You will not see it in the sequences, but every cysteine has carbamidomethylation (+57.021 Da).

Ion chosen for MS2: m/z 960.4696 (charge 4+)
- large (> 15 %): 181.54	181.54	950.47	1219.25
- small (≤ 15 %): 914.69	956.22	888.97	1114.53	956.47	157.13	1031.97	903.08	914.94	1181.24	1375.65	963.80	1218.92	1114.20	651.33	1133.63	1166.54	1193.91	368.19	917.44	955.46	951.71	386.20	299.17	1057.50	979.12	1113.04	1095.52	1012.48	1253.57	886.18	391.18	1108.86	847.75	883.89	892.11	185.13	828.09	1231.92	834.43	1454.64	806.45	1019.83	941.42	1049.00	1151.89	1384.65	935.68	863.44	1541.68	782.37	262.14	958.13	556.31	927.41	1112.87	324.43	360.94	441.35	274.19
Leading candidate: AINSLGIHVLDSSRPTDPLSHSSNSSSEPAMFIEDK
Estimated confidence: very high, 99%
Other possibilities: -
PTMs: none | Calculated monoisotopic mass: 3837.8479 Da | Precursor mass error: +0.4 ppm | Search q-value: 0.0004 | Protein match: ATPase WRNIP1 (WRNIP1, Q96S55) | Species: Homo sapiens
Peak labels: y8 = 950.47; y34+++ iso1 = 1219.25; parent-NH3++++ = 956.22; b17++ = 888.97; y31+++ iso1 = 1114.53; parent-NH3++++ iso1 = 956.47; a2 = 157.13; y19++ = 1031.97; b28+++ = 963.80; y34+++ = 1218.92; y31+++ = 1114.20; y5 = 651.33; b11 = 1133.63; y10 = 1166.54; b4-H2O = 368.19; b4 = 386.20; b3 = 299.17; y29+++ = 1057.50; y11 = 1253.57; y3 = 391.18; b2 = 185.13; y13 = 1454.64; b8 = 806.45; b30+++ = 1019.83; y32+++ = 1151.89; y14 = 1541.68; y6 = 782.37; y2 = 262.14; b6 = 556.31

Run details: organism=Homo sapiens. Experimental condition: strain: HCT116; material: cells; genotype: RPN11 biotin-TEV tagged knock-in; treatment: in situ SDA UV crosslinking. The protease here was trypsin. MS/MS acquired on Orbitrap Eclipse.